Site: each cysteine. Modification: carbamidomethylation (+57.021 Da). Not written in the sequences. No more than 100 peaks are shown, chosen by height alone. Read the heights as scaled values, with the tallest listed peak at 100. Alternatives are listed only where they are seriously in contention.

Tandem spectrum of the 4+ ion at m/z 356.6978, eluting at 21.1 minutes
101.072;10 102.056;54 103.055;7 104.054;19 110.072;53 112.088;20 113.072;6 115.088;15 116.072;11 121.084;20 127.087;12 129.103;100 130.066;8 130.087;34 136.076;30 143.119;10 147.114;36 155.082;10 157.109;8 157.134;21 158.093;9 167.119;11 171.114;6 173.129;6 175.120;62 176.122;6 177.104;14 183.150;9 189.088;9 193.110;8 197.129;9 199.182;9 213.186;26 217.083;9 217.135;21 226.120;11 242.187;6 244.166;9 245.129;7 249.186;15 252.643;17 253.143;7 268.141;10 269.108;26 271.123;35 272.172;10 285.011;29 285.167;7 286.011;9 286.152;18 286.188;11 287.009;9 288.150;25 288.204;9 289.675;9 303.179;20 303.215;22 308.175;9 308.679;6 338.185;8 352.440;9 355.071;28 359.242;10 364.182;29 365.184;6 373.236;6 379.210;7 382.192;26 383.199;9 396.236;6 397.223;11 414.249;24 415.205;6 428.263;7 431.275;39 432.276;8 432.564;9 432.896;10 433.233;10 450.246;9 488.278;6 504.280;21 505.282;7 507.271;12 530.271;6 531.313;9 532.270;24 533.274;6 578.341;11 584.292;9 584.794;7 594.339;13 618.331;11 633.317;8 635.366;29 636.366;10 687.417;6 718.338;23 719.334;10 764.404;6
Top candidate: KMRPFEGFQRK - high, 99%
Mods: none
From protein: Heterogeneous nuclear ribonucleoprotein U-like protein 1 (Hnrnpul1, Q8VDM6)
Order not shown by the fragments: M2-F5
Peak annotations: 147.114 y1, 303.215 y2, 431.275 y3, 578.341 y4, 289.675 y4^2+, 635.366 y5, 764.404 y6, 432.564 y10^3+, 129.103 y1-18, 130.087 y1-17, 286.188 y2-17, 414.249 y3-17, 415.205 b7-17^2+, 352.440 p-17^4+, 101.072 imm Q, 102.056 imm E, 104.054 imm M, 112.088 imm R-17, 432.276 y3 M+1, 432.896 y10^3+ M+1, 433.233 y10^3+ M+2, 636.366 y5 M+1

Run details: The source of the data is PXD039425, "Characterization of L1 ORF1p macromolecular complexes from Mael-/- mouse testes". The origin of the sample is Mus musculus. Experimental condition: strain: C57BL/6; material: testis extract; genotype: Mael knockout; time: 3 months of age; treatment: anti-ORF1p immunoprecipitation; rnase treatment: none. The peptides result from digestion with trypsin. Fragmentation was carried out by HCD, with Q Exactive as the instrument.